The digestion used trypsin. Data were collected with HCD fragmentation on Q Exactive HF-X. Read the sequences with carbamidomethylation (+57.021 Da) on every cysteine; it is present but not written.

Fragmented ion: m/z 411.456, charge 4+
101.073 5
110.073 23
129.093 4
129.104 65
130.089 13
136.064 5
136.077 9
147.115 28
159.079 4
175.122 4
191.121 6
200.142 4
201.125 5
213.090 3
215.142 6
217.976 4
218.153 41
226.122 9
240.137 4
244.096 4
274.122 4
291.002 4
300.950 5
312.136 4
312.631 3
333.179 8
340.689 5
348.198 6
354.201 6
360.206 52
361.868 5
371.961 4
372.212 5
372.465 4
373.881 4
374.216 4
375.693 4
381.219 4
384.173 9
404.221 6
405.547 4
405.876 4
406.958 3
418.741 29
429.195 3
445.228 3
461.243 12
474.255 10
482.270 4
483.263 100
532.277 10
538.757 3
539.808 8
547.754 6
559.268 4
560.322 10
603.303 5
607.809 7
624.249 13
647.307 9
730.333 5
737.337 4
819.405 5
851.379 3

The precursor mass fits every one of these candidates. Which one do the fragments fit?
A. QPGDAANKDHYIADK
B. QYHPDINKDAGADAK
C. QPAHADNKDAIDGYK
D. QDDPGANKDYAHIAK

B

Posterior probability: 0.99
Explained peaks:
129.104 y1-H2O+
218.153 y2+
147.115 y1+
110.073 imm. H
130.089 y1-NH3+
624.249 b5-NH3+
461.243 y5+
532.277 y6+
647.307 y7+
136.077 imm. Y
333.179 y3+
607.809 y12++
404.221 y4+
547.754 b9-NH3++
101.073 a1+
201.125 y2-NH3+
737.337 b6-NH3+
244.096 int DAG
200.142 y2-H2O+
312.136 b5-H2O++
274.122 b2-H2O+
405.547 y12+++
445.228 y9++
851.379 b7-NH3+
429.195 b3+
406.958 prec-H2O++++
312.631 b5-NH3++